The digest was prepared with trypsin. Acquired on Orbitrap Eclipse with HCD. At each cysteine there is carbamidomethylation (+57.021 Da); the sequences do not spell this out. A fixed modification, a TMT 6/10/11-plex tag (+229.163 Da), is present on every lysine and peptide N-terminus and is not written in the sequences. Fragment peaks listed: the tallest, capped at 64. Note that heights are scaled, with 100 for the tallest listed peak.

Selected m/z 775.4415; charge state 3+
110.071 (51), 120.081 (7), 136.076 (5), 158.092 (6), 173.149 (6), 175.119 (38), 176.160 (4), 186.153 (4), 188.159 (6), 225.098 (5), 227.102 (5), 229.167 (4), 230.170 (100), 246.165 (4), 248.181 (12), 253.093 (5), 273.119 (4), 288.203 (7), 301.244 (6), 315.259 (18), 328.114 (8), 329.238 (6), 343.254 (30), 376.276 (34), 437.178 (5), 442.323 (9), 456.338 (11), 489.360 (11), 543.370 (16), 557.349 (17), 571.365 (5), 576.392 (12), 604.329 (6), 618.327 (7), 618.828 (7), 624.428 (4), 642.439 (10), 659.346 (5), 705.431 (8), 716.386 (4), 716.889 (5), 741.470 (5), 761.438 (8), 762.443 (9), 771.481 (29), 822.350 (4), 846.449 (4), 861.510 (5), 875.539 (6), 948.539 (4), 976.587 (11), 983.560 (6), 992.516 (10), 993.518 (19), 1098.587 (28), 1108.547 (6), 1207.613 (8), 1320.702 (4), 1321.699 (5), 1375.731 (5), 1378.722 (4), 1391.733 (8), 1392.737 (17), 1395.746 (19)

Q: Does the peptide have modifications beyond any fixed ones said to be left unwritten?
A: No, none to report.

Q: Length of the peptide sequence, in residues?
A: Residue count: 17.

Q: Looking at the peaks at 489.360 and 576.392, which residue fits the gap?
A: The gap is 87.032, which matches serine (S), residue mass 87.032.

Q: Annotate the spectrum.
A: 376.28: y1+, 489.36: y2+, 576.39: y3+, 705.43: y4+, 875.54: y6+, 976.59: y7+, 343.25: b1+, 456.34: b2+, 543.37: b3+, 642.44: b4+, 771.48: b5+, 983.56: b7+, 1098.59: b8+, 618.33: b9++, 624.43: b4-H2O+, 716.39: b11-H2O++, 315.26: a1+, 225.10: internal-DH-CO, 227.10: internal-EP, 253.09: internal-DH, 328.11: internal-PDD, 110.07: immonium H, 230.17: whole tag, 618.83: b9++ isotope, 716.89: b11-H2O++ isotope

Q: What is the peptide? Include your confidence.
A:
- LLSVEPDDHLTVAESLK (confidence 99%)

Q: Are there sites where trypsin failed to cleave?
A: None were missed.

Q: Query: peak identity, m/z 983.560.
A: At m/z 983.560: b7+, corresponding to the first 7 residues (LLSVEPD), charge 1+.

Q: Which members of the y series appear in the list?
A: y1, y2, y3, y4, y6 and y7.

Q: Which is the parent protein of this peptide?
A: RCC1 and BTB domain-containing protein 2 (Rcbtb2, Q99LJ7), residues 369 to 385.